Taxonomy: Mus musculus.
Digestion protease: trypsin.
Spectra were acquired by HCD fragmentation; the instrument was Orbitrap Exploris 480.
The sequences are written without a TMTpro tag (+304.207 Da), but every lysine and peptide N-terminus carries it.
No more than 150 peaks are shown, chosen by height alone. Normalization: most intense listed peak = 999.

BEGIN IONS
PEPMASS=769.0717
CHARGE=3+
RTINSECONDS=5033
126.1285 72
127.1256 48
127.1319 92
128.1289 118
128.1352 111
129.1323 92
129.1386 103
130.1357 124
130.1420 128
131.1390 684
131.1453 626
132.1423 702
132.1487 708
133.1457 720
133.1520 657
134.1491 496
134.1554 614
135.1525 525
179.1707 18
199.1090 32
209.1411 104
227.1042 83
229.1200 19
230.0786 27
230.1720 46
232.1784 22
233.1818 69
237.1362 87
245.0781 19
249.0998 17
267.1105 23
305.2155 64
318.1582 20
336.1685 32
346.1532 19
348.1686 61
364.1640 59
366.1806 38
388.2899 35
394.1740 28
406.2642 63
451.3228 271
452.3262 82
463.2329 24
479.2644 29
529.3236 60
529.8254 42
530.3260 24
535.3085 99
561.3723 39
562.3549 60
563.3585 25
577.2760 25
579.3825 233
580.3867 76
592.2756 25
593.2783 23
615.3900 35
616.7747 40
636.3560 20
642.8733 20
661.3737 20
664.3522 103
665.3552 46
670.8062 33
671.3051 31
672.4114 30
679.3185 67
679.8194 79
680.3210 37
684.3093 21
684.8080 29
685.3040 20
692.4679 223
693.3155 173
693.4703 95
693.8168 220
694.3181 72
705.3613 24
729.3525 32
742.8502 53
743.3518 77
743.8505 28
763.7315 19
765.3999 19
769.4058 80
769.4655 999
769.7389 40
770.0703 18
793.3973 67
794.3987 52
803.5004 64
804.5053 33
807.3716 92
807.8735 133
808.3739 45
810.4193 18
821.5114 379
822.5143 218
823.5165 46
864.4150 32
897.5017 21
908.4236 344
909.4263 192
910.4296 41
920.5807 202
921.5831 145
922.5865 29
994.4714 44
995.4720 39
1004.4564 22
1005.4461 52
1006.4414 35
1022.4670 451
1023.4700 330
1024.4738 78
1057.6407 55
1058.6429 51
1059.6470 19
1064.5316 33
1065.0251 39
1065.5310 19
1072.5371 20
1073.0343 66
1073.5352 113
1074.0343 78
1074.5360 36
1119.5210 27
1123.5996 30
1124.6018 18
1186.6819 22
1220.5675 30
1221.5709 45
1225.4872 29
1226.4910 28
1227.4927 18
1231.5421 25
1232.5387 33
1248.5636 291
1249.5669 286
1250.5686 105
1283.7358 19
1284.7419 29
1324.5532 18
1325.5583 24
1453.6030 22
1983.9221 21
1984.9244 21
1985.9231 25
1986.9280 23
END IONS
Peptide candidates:
1. TEEEDNPEHVEIQK (99%)
Modified residues: only the fixed ones
Formula: C86[13C]14H159N21[15N]4O36
Mass error: +8.8 ppm
Bonds covered: 13 of 13
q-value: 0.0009
Protein: U3 small nucleolar ribonucleoprotein protein MPP10 (Mphosph10, Q810V0)
Location: 486-499
Organism: Mus musculus
Measured neutral mass: 2304.193 Da
Annotated peaks: 133.1457 (reporter ion) | 132.1487 (reporter ion) | 132.1423 (reporter ion) | 131.1390 (reporter ion) | 133.1520 (reporter ion) | 131.1453 (reporter ion) | 134.1554 (reporter ion) | 135.1525 (reporter ion) | 134.1491 (reporter ion) | 1022.4670 (b6) | 821.5114 (y4) | 908.4236 (b5) | 1023.4700 (b6 isotope) | 1248.5636 (b8) | 1249.5669 (b8 isotope) | 451.3228 (y1) | 579.3825 (y2) | 692.4679 (y3) | 693.8168 (b9++ isotope) | 822.5143 (y4 isotope) | 920.5807 (y5) | 909.4263 (b5 isotope) | 693.3155 (b9++) | 921.5831 (y5 isotope) | 807.8735 (b11++ isotope) | 130.1420 (reporter ion) | 130.1357 (reporter ion) | 128.1289 (reporter ion) | 128.1352 (reporter ion) | 1250.5686 (b8 2nd isotope) | 209.1411 (internal HV-CO) | 129.1386 (reporter ion) | 664.3522 (b3) | 535.3085 (b2) | 693.4703 (y3 isotope) | 807.3716 (b11++) | 127.1319 (reporter ion) | 129.1323 (reporter ion) | 237.1362 (internal HV) | 227.1042 (internal PE) | 452.3262 (y1 isotope) | 1024.4738 (b6 2nd isotope) | 743.3518 (b10++ isotope) | 580.3867 (y2 isotope) | 126.1285 (reporter ion) | 694.3181 (b9++ 2nd isotope) | 793.3973 (b4) | 305.2155 (intact tag) | 803.5004 (y4-H2O) | 406.2642 (b1) | 348.1686 (internal EHV-H2O) | 562.3549 (y2-NH3) | 529.3236 (y6++) | 364.1640 (internal PEH) | 1057.6407 (y6) | 742.8502 (b10++) | 794.3987 (b4 isotope) | 1005.4461 (b6-NH3) | 1058.6429 (y6 isotope) | 127.1256 (reporter ion) | 823.5165 (y4 2nd isotope) | 665.3552 (b3 isotope) | 808.3739 (b11++ 2nd isotope) | 1221.5709 (a8 isotope) | 994.4714 (a6) | 529.8254 (y6++ isotope) | 910.4296 (b5 2nd isotope) | 995.4720 (a6 isotope) | 561.3723 (y2-H2O) | 366.1806 (internal EHV) | 1006.4414 (b6-NH3 isotope) | 1232.5387 (b8-NH3 isotope) | 804.5053 (y4-H2O isotope) | 199.1090 (internal PE-CO) | 1220.5675 (a8) | 1284.7419 (y8 isotope) | 922.5865 (y5 2nd isotope) | 684.8080 (b9-NH3++) | 479.2644 (internal HVEI) | 743.8505 (b10++ 2nd isotope) | 230.0786 (internal DN) | 1119.5210 (b7) | 1231.5421 (b8-NH3) | 563.3585 (y2-NH3 isotope) | 592.2756 (internal PEHVE) | 530.3260 (y6++ 2nd isotope) | 705.3613 (internal PEHVEI) | 463.2329 (internal PEHV) | 267.1105 (internal EH) | 1004.4564 (b6-H2O) | 1186.6819 (y7) | 684.3093 (b9-H2O++) | 685.3040 (b9-NH3++ isotope) | 636.3560 (a3) | 346.1532 (internal PEH-H2O) | 229.1200 (internal VE) | 765.3999 (a4) | 1059.6470 (y6 2nd isotope) | 1283.7358 (y8) | 245.0781 (internal ED) | 249.0998 (internal EH-H2O)